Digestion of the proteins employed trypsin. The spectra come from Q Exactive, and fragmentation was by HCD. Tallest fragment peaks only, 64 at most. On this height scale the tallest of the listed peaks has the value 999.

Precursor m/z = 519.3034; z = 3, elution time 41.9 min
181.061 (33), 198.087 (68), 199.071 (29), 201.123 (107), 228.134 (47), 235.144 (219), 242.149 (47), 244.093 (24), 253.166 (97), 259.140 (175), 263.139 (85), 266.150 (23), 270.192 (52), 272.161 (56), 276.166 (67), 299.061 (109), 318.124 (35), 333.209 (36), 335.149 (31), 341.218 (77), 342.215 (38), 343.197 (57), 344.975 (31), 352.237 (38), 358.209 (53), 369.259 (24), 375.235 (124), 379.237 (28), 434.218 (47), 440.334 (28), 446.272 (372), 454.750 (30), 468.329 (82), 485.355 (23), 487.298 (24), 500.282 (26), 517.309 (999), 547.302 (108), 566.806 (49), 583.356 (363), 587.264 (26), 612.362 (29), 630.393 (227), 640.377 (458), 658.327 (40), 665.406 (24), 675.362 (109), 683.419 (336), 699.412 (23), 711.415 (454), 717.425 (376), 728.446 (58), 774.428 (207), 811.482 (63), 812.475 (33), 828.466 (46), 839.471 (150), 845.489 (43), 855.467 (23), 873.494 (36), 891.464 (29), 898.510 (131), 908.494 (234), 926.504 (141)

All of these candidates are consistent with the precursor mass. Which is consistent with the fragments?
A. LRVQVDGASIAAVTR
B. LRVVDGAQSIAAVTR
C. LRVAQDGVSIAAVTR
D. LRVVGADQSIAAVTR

The answer is LRVVDGAQSIAAVTR, option B. Match counts for b and y ions: 12 for A, 15 for B, 10 for C and 13 for D.

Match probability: 99%
Ions assigned: 201.123 int(SI), 242.149 int(AAV), 244.093 int(DGA), 253.166 b2-NH3, 259.140 y2-NH3, 270.192 b2, 272.161 int(SIA), 276.166 y2, 343.197 int(SIAA), 352.237 b3-NH3, 358.209 y3-NH3, 369.259 b3, 375.235 y3, 440.334 a4, 446.272 y4, 454.750 b9-H2O^2, 468.329 b4, 500.282 y5-NH3, 517.309 y5, 547.302 b11-NH3^2, 583.356 b5, 630.393 y6, 640.377 b6, 683.419 a7, 699.412 y7-H2O, 711.415 b7, 717.425 y7, 811.482 a8, 839.471 b8, 845.489 y8, 898.510 y9-H2O, 908.494 b9-H2O, 926.504 b9